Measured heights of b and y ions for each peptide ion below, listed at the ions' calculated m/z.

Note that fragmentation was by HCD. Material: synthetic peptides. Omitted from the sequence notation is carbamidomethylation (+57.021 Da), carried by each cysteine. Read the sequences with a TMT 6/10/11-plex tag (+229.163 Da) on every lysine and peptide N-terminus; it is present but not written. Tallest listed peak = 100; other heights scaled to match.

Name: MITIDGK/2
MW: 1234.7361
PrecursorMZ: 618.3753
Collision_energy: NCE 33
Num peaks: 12
361.211 54 b_1
376.276 7 y_1
433.297 100 y_2
474.295 36 b_2
548.324 23 y_3
575.342 25 b_3
661.408 16 y_4
688.427 11 b_4
762.456 39 y_5
803.453 56 b_5
860.475 2 b_6
875.540 24 y_6

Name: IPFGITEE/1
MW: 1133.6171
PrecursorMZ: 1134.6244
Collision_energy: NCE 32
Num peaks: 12
277.103 3 y_2
343.254 100 b_1
378.151 7 y_3
440.307 6 b_2
548.256 3 y_5
587.375 11 b_3
644.397 22 b_4
695.325 3 y_6
757.481 18 b_5
792.377 55 y_7
858.529 9 b_6
987.571 8 b_7

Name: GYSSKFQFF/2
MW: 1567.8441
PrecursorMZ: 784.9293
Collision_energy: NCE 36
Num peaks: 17
166.086 5 y_1
287.192 18 b_1
313.155 4 y_2
450.255 19 b_2
491.292 24 b_5 2+
537.287 16 b_3
564.826 37 b_6 2+
624.319 15 b_4
628.856 100 b_7 2+
702.390 32 b_8 2+
945.540 19 y_5
981.577 6 b_5
1032.572 13 y_6
1119.604 17 y_7
1128.645 5 b_6
1256.704 3 b_7
1282.667 7 y_8

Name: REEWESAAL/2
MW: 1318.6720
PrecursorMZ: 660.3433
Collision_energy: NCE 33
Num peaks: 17
132.102 17 y_1
203.139 30 y_2
274.176 2 y_3
361.208 1 y_4
386.271 3 b_1
415.722 4 b_4 2+
480.243 37 b_5 2+
515.314 2 b_2
523.759 60 b_6 2+
559.277 100 b_7 2+
594.796 94 b_8 2+
644.357 8 b_3
830.436 2 b_4
959.478 6 b_5
1046.510 5 b_6
1117.548 8 b_7
1188.585 4 b_8

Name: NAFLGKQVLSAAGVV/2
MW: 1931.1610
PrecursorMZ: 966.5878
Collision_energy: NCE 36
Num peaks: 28
217.155 2 y_2
344.213 28 b_1
345.213 3 y_4
415.250 26 b_2
416.250 3 y_5
562.319 29 b_3
609.374 62 b_7 2+
658.908 81 b_8 2+
675.403 19 b_4
715.450 80 b_9 2+
732.424 6 b_5
758.966 97 b_10 2+
759.466 51 y_13 2+
794.485 65 b_11 2+
794.985 38 y_14 2+
830.003 66 b_12 2+
858.514 100 b_13 2+
908.048 27 b_14 2+
1089.682 5 b_6
1200.751 3 y_10
1217.741 6 b_7
1257.773 4 y_11
1316.809 6 b_8
1370.857 3 y_12
1429.893 4 b_9
1516.925 1 b_10
1517.925 2 y_13
1588.962 2 y_14

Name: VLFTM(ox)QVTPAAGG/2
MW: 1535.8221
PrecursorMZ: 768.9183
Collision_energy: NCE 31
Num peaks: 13
133.061 2 y_2
204.098 12 y_3
275.135 6 y_4
329.239 9 b_1
372.188 100 y_5
442.323 14 b_2
473.235 20 y_6
589.391 21 b_3
690.439 21 b_4
837.474 26 b_5
965.533 40 b_6
1064.601 48 b_7
1165.649 71 b_8

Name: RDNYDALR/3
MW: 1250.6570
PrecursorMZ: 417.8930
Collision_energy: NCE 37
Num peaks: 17
175.119 74 y_1
193.639 7 b_1 2+
251.153 19 b_2 2+
288.203 14 y_2
308.174 7 b_3 2+
359.240 50 y_3
389.706 8 b_4 2+
447.219 100 b_5 2+
474.267 30 y_4
482.738 18 b_6 2+
501.298 3 b_2
539.280 6 b_7 2+
637.330 8 y_5
751.373 7 y_6
866.400 5 y_7
893.431 9 b_5
964.469 2 b_6